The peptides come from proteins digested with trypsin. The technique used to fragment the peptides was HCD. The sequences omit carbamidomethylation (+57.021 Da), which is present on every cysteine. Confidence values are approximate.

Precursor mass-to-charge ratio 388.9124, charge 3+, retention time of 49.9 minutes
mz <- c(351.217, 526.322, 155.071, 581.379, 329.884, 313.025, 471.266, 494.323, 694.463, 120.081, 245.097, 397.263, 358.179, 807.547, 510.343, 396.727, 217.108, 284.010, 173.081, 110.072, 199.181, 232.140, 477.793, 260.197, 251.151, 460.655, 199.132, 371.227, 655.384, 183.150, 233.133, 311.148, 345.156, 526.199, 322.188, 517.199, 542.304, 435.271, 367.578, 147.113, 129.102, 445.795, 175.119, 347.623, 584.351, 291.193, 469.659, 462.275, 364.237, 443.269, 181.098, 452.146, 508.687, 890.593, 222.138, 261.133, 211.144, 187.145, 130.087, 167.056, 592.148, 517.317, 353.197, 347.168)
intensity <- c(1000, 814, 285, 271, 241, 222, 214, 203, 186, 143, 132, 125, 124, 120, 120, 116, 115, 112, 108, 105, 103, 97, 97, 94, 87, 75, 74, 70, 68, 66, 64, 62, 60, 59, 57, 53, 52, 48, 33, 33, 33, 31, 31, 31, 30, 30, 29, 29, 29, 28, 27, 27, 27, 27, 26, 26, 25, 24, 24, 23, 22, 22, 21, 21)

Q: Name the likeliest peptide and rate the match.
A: LPM(ox)ILALHLK
Match confidence: confident

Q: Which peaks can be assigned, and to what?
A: Imm-H = 110.072; y1-H2O = 129.102; y1-NH3 = 130.087; y1 = 147.113; a2 = 183.150; y3++ = 199.132; b2 = 211.144; y2 = 260.197; y5++ = 291.193; ALH internal = 322.188; y9+++ = 351.217; b3 = 358.179; LHL internal = 364.237; precursor-CH4SO+++ = 367.578; LALH internal = 435.271; a4 = 443.269; y8-CH4SO++ = 445.795; b4 = 471.266; y8++ = 477.793; y9-CH4SO++ = 494.323; y4 = 510.343; y9++ = 526.322; PM(ox)ILA internal = 542.304; y5 = 581.379; b5 = 584.351; b6 = 655.384; y6 = 694.463; y7 = 807.547